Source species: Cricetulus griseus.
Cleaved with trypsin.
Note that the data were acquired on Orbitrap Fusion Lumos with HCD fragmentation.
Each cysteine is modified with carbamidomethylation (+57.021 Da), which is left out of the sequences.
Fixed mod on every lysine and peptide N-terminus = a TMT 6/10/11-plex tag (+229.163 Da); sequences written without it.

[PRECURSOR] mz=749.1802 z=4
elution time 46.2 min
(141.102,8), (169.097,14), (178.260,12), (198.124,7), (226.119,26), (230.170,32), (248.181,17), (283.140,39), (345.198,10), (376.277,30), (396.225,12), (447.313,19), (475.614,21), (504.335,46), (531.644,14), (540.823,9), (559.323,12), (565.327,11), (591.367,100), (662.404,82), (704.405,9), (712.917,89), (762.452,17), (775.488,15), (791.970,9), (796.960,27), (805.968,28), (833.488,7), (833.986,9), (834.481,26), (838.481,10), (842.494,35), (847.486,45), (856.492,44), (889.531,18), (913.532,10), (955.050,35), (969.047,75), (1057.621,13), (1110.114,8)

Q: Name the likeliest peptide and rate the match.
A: DKRPLSGPDVSTPQPANLASGAK
Est. probability: 0.99

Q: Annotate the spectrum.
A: y4 at 591.37, b9 2+ at 712.92, y5 at 662.40, b14 2+ at 969.05, y3 at 504.34, b12-H2O 2+ at 847.49, b12 2+ at 856.49, internal PAN at 283.14, whole tag at 230.17, y1 at 376.28, b11 2+ at 805.97, b11-H2O 2+ at 796.96, internal PQ at 226.12, b9 3+ at 475.61, y2 at 447.31, y7 at 889.53, b10 2+ at 762.45, y6 at 775.49, internal PA at 169.10, y9 at 1057.62, internal PANL at 396.23, b1 at 345.20, b9-NH3 2+ at 704.41, internal PA-CO at 141.10, b17 2+ at 1110.11, internal PQ-CO at 198.12

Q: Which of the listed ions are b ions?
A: b1, b9, b10, b11, b12, b14 and b17.

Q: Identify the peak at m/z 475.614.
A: m/z 475.614: b9 3+, the first 9 residues (DKRPLSGPD), charge 3+.

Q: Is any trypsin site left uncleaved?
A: The number of missed sites is 1: after K2.